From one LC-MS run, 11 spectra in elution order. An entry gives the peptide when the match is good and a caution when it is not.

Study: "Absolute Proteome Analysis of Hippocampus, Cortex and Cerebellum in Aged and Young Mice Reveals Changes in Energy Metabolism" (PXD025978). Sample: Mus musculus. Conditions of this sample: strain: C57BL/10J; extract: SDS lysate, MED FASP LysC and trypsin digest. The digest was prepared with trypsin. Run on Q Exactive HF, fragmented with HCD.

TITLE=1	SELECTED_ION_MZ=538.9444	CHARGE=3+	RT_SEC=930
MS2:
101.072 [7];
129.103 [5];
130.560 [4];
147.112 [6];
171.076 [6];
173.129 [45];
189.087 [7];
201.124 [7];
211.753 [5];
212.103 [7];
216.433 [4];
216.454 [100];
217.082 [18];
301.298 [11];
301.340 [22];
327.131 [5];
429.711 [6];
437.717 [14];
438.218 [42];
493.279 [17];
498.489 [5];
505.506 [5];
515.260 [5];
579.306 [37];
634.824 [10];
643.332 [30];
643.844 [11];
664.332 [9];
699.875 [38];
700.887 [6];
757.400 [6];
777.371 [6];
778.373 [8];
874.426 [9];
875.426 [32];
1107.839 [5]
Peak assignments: imm Q 101.072, y1-H2O+ 129.103, y1+ 147.112, a2+ 189.087, b2+ 217.082, y8++ 493.279, y10++ 579.306, b11++ 634.824, y11++ 643.332, y12++ 699.875, y13++ 757.400
Top candidate: TDLQGDTPRQRAEK
Reliability: near certain, 99%

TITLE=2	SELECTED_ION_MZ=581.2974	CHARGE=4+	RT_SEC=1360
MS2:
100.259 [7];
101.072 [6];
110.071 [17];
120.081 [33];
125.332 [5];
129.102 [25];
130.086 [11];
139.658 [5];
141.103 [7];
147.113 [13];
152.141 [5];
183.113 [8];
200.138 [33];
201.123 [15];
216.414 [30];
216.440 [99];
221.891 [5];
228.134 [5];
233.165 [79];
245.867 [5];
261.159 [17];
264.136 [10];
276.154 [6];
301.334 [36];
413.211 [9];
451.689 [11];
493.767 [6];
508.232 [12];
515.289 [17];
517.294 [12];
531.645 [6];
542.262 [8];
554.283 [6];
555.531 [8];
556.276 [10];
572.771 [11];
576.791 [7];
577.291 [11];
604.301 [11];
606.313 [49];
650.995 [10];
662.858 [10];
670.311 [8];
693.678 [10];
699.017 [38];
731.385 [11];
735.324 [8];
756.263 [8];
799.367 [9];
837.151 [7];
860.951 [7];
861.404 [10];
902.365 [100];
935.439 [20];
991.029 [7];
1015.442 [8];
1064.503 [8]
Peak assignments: nothing assigned
Top candidate: no peptide assigned

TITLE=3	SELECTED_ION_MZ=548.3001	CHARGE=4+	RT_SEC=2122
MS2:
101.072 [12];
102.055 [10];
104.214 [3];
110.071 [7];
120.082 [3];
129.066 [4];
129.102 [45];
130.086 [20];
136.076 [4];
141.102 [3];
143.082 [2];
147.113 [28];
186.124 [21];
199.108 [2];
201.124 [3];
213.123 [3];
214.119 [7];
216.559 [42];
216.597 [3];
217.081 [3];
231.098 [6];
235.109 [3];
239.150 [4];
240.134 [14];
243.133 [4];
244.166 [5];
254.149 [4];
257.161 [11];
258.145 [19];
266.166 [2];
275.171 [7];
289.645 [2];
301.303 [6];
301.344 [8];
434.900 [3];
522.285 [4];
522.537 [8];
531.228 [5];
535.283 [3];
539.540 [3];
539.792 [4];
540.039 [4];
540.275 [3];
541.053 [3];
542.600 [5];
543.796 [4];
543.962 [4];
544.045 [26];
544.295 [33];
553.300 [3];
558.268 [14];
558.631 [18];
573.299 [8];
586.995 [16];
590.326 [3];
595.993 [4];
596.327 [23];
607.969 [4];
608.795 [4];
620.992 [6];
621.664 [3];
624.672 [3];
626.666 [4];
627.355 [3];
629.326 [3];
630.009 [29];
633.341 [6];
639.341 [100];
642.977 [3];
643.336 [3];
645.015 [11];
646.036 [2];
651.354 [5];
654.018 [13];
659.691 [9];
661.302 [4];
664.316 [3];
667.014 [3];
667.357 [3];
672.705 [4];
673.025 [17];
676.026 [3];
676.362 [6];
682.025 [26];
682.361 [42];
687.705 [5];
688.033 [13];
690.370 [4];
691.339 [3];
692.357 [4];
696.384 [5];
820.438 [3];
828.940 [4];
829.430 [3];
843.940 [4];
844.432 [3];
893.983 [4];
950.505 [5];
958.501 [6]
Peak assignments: nothing assigned
Top candidate: unknown

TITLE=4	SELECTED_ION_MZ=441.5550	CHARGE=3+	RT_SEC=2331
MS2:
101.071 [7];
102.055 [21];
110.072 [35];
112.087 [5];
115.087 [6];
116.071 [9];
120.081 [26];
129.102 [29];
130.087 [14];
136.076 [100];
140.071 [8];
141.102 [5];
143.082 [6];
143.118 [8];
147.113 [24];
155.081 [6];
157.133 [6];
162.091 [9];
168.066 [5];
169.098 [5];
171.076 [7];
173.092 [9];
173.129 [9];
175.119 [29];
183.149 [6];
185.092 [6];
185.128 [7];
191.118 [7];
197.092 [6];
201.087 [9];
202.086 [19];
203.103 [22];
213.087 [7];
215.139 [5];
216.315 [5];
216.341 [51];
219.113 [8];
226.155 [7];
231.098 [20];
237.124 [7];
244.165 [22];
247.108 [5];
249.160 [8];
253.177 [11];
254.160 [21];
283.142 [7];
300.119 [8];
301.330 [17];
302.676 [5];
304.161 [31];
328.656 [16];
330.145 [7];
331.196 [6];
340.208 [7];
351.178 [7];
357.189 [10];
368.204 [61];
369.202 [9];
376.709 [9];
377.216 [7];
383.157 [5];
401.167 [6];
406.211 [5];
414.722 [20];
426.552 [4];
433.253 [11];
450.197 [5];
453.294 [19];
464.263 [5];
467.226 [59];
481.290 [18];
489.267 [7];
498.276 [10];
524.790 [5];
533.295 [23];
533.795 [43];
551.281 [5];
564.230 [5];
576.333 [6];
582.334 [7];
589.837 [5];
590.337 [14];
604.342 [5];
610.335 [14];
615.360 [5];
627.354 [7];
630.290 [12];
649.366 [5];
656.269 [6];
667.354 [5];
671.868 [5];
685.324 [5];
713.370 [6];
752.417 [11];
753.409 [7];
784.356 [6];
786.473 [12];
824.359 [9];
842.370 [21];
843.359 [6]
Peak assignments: nothing assigned
Top candidate: none found

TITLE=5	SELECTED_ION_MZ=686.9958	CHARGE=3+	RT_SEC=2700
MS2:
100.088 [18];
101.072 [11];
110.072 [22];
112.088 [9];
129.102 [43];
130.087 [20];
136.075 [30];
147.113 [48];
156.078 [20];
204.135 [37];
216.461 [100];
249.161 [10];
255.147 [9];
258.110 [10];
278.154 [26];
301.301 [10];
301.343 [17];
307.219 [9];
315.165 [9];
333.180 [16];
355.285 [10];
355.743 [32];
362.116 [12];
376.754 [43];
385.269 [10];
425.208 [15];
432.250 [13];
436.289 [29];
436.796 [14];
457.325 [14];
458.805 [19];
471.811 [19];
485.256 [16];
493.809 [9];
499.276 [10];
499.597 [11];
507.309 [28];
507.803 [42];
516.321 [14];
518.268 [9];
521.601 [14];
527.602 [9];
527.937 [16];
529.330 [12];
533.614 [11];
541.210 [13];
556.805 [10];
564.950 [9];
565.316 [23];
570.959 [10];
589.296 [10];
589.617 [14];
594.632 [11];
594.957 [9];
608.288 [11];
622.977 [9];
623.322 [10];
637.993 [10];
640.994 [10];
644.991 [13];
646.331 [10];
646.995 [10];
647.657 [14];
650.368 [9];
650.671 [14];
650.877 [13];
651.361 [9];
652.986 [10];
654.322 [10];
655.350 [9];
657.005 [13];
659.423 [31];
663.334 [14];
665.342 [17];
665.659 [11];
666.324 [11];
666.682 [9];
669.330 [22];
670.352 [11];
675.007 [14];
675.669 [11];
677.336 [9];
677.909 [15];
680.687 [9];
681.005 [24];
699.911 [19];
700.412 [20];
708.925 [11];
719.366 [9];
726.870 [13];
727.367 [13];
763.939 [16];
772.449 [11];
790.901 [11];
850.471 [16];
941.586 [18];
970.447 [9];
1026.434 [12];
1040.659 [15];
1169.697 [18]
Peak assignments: nothing assigned
Top candidate: no confident match

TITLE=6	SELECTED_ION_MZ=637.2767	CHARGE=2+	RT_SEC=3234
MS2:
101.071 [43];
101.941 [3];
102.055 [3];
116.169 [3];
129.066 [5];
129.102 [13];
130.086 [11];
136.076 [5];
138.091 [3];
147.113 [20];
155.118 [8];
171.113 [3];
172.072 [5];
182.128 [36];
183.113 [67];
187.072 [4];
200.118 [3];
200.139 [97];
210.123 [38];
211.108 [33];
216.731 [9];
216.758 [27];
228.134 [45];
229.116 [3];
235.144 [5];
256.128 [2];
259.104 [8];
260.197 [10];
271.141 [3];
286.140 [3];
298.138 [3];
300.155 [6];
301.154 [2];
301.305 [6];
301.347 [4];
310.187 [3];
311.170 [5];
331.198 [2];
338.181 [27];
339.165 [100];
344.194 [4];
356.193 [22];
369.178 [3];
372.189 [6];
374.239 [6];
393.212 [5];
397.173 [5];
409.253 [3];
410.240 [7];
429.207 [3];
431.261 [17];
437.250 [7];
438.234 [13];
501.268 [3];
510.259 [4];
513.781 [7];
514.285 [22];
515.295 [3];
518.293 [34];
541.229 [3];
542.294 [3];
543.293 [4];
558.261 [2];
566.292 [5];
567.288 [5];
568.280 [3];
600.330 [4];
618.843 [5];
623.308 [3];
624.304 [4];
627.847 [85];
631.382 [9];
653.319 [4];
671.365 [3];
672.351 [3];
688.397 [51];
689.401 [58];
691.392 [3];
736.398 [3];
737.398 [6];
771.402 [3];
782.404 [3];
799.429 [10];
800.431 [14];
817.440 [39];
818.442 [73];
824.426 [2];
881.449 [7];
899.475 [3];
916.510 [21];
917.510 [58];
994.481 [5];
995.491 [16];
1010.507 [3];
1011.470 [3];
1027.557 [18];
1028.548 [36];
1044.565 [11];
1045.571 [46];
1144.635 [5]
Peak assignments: nothing assigned
Top candidate: unidentified

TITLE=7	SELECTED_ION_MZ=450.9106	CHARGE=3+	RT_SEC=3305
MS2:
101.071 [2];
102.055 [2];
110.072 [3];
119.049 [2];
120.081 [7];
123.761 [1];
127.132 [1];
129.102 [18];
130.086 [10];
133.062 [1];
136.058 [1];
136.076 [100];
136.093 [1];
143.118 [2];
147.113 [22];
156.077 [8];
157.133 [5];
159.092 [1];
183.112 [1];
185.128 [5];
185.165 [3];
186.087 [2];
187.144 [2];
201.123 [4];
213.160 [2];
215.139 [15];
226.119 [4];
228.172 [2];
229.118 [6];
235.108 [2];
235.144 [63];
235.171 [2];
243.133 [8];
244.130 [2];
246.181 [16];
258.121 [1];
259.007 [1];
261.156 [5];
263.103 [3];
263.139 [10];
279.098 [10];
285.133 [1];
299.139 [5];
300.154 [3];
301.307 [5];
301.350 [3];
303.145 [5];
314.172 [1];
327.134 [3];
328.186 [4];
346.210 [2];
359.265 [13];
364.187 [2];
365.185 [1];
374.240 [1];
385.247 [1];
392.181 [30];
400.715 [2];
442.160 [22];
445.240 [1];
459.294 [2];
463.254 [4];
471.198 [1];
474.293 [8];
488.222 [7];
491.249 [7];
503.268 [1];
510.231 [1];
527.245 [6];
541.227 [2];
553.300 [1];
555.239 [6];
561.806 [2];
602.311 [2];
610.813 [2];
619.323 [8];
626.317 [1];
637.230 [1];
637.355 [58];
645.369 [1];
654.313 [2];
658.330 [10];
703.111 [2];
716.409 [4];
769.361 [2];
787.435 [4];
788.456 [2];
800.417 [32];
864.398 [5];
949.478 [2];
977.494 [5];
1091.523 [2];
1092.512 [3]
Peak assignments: imm Q 101.071, imm F 120.081, y1-H2O+ 129.102, y1-NH3+ 130.086, y1+ 147.113, a2+ 201.123, b2+ 229.118, y2-NH3+ 244.130, y2+ 261.156, y3+ 374.240, precursor-NH3+++ 445.240, y9-NH3++ 553.300, y9++ 561.806, y10-NH3++ 610.813, y10++ 619.323, b8+ 977.494
Top candidate: IDQCRTIFLNK
Reliability: likely, 75%
Alternative assignments: another sequence or form [long shot, 25%]

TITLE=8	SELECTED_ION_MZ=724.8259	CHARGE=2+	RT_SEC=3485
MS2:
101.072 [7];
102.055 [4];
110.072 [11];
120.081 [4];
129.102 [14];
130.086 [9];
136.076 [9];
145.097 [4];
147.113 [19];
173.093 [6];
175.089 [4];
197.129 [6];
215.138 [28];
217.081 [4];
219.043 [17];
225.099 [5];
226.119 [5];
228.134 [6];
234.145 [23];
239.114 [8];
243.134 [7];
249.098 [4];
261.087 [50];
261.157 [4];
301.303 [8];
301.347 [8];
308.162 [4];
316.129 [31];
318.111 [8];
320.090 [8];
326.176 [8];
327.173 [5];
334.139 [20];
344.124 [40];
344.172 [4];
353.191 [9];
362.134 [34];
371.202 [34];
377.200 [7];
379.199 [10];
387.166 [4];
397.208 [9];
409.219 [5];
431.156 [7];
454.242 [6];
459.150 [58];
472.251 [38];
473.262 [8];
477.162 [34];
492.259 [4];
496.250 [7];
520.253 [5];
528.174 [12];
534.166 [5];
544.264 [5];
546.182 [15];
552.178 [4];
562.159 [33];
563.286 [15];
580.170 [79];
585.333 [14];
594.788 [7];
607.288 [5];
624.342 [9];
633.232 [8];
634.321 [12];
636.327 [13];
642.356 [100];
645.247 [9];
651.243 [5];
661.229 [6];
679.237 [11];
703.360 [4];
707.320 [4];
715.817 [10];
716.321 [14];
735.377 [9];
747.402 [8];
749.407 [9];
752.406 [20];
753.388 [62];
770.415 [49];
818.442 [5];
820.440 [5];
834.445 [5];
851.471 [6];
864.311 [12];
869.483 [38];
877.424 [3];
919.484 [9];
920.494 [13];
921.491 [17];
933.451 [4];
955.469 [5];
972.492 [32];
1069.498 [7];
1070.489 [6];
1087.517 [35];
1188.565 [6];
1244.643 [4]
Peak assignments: nothing assigned
Top candidate: unassigned

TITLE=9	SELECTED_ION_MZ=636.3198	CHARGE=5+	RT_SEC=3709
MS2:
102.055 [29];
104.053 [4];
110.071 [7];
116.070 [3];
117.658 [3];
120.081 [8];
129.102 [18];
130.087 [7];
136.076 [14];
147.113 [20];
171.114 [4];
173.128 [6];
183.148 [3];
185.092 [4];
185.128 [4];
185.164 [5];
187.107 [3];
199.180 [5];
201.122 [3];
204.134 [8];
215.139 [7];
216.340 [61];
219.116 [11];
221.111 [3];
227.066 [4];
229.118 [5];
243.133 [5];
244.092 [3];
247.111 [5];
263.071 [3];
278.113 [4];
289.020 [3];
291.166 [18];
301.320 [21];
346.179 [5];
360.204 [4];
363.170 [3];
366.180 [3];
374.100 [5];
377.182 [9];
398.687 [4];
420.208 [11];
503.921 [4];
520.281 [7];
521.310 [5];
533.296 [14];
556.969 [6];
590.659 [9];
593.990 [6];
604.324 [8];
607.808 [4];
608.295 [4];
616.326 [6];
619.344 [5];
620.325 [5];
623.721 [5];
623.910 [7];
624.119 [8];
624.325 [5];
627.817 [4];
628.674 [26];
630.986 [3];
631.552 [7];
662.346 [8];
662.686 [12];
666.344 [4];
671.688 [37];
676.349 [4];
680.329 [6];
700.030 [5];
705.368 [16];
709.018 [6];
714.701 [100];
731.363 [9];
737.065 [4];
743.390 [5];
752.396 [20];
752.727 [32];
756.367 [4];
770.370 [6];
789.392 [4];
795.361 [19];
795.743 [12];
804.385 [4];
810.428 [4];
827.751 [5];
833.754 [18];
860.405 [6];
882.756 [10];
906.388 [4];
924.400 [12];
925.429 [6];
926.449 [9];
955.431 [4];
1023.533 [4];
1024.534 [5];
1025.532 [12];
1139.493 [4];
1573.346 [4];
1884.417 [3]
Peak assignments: nothing assigned
Top candidate: not identified

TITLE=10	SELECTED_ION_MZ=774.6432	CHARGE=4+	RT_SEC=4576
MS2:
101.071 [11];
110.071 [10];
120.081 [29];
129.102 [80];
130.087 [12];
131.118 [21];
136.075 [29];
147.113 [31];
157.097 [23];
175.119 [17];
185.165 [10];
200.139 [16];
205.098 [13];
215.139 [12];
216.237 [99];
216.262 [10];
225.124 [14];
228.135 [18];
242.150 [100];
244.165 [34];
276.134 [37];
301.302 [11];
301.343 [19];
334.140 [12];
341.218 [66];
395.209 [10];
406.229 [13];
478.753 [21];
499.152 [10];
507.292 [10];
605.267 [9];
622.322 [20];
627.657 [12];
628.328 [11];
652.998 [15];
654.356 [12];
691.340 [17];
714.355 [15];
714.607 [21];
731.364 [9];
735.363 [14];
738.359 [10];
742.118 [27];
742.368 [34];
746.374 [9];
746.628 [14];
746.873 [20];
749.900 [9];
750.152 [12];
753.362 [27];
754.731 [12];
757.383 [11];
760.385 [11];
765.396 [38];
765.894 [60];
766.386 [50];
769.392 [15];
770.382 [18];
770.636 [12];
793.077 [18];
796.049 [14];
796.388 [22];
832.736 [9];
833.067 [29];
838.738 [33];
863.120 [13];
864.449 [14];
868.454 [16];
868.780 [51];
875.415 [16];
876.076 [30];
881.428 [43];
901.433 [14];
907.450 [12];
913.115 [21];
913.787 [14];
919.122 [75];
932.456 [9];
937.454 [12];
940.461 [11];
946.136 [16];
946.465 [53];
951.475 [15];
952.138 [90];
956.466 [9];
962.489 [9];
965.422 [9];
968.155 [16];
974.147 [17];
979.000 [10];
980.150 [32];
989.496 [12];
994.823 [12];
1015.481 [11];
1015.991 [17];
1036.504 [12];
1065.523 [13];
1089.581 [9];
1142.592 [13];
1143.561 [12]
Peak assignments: nothing assigned
Top candidate: unknown

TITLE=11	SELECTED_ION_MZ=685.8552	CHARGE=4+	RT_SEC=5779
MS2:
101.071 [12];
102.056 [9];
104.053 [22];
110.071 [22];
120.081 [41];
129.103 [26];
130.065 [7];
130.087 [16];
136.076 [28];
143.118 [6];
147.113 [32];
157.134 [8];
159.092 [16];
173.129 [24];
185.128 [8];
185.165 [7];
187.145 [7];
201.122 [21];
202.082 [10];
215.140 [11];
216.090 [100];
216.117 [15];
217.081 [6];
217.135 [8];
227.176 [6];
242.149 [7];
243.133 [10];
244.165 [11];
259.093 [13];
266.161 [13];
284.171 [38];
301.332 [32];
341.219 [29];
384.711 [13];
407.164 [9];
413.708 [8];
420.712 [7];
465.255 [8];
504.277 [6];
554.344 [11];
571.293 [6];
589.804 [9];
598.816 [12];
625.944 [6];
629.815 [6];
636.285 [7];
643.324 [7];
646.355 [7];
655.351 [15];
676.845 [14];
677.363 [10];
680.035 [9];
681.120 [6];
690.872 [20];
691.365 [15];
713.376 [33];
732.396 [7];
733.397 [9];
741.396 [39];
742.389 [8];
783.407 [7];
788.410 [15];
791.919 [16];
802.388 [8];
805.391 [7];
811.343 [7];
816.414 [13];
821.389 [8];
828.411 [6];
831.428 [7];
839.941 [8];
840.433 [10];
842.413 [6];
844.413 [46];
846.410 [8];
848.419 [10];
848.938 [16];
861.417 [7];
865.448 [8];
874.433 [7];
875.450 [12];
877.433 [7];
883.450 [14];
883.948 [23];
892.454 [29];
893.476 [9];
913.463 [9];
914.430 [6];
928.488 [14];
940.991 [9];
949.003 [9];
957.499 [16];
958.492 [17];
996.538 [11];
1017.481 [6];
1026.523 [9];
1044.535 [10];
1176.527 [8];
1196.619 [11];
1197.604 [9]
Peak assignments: nothing assigned
Top candidate: no reliable match